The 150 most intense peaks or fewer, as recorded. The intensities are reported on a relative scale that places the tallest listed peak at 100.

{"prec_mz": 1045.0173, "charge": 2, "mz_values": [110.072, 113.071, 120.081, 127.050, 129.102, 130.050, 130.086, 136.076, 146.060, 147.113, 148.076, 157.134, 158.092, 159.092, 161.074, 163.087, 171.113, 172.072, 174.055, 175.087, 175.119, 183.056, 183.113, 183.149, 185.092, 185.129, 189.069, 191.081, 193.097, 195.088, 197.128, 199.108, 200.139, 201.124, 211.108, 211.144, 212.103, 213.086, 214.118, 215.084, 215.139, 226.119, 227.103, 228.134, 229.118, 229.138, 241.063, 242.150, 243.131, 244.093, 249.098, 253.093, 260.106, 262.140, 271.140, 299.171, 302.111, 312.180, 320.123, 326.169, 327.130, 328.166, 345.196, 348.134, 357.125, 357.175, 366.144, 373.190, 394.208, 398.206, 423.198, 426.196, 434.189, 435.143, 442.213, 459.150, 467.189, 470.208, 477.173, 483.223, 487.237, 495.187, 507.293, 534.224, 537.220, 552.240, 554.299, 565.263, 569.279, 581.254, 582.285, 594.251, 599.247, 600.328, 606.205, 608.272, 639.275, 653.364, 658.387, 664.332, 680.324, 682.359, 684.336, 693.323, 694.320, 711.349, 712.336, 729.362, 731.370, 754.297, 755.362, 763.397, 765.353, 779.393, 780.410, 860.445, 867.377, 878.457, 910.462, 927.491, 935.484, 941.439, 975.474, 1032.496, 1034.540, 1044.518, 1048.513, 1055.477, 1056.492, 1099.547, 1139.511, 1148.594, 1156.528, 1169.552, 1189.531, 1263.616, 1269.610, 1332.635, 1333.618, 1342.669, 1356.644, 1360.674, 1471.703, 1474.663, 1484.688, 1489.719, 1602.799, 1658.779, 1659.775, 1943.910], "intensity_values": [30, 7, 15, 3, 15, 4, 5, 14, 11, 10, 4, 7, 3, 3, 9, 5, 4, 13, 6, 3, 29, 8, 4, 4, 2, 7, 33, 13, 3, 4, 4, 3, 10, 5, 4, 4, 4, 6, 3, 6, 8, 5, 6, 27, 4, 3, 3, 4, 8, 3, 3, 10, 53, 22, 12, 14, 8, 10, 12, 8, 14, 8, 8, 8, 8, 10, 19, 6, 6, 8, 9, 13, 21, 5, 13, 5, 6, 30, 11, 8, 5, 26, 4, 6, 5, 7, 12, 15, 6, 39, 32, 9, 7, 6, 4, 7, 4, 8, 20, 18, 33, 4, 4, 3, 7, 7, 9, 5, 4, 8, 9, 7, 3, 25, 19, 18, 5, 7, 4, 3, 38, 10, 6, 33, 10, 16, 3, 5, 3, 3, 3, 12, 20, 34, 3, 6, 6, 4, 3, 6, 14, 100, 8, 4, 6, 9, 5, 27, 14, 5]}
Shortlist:
1. GMALNLEPDNVGVVVFGN(+0.98)DK: very strong
Theoretical neutral mass: 2088.0198 Da
Share of listed intensity explained: 48%
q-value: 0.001
Measured neutral mass: 2088.020 Da
Annotated peaks: 1360.67 y13, 260.11 b3, 581.25 y5, 935.48 y9, 189.07 b2, 680.32 y6, 582.29 internal PDNVGV, 470.21 b5-NH3, 228.13 internal LN, 779.39 y7, 262.14 y2, 434.19 y4, 860.45 y8-H2O, 120.08 F immonium, 129.10 y1-H2O, 327.13 internal PDN, 299.17 internal ALN, 426.20 internal PDNV, 271.14 internal NVG, 1148.59 y11, 320.12 internal FGN(+0.98), 147.11 y1, 200.14 internal LN-CO, 357.18 internal NLE, 941.44 b9, 712.34 b7-NH3, 1489.72 y14, 161.07 a2, 483.22 internal PDNVG, 1471.70 y14-H2O, 345.20 a4, 185.13 internal AL, 157.13 internal AL-CO, 878.46 y8, 711.35 b7-H2O, 213.09 internal PD, 1263.62 y12, 373.19 b4, 1342.67 y13-H2O, 227.10 internal EP, 729.36 b7, 1055.48 b10, 1602.80 y15, 487.24 b5, 130.09 y1-NH3, 229.14 internal LN iso1, 214.12 internal NV, 199.11 internal EP-CO, 185.09 internal PD-CO

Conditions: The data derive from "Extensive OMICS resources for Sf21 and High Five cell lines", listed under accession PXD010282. The study covers Spodoptera frugiperda and Trichoplusia ni. Recorded for this sample: strain: Sf21; material: cells; extract: tryptic peptides, high pH reversed-phase prefractionated; method: MaxQuant Andromeda peak list, HCD FTMS. Digested with trypsin. These are deconvoluted peaks, so an ion of higher charge, the precursor included, can appear at its 1+ m/z.